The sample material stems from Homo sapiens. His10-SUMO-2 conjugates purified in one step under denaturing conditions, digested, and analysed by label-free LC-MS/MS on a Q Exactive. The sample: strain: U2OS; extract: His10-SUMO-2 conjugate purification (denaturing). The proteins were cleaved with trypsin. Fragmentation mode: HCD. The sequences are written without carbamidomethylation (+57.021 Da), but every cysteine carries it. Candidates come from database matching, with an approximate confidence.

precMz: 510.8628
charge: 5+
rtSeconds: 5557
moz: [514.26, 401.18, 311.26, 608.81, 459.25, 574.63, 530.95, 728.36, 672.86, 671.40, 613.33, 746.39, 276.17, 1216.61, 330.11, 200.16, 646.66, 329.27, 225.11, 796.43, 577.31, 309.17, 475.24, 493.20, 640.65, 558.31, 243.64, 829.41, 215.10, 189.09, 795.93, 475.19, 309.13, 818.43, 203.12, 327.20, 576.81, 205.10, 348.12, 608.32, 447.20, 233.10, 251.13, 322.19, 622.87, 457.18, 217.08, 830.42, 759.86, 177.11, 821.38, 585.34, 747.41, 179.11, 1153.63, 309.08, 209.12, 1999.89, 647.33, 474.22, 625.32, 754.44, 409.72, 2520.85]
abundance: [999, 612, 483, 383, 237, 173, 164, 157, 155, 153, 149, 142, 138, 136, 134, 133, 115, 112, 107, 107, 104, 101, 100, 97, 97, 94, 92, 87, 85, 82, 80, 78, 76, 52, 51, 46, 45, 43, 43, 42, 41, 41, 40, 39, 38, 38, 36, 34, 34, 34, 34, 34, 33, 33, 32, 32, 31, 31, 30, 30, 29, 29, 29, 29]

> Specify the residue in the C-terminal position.
Arginine, R.

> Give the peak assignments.
189.09 internal DT-CO, 205.10 internal TM-CO, 215.10 internal VD, 217.08 internal DT, 233.10 internal TM, 276.17 internal FK, 322.19 y2, 330.11 internal DTM-H2O, 348.12 internal DTM, 401.18 b3, 409.72 y6++, 459.25 y3, 514.26 b4, 530.95 y13+++, 558.31 y4, 574.63 y14+++, 576.81 y10-CH4SO++, 585.34 a5, 608.32 y15+++, 608.81 y10++, 613.33 b5, 646.66 y16+++, 671.40 y5, 672.86 y11++, 728.36 b6, 746.39 y12++, 754.44 y6-CH4SO, 795.93 y13++, 796.43 y13++ isotope, 818.43 y6, 829.41 b7, 1216.61 y10

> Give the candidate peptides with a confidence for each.
REDIVDTMVFKPSDVM[Oxidation]LVHFR [confident, 99%]

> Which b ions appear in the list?
b3, b4, b5, b6 and b7.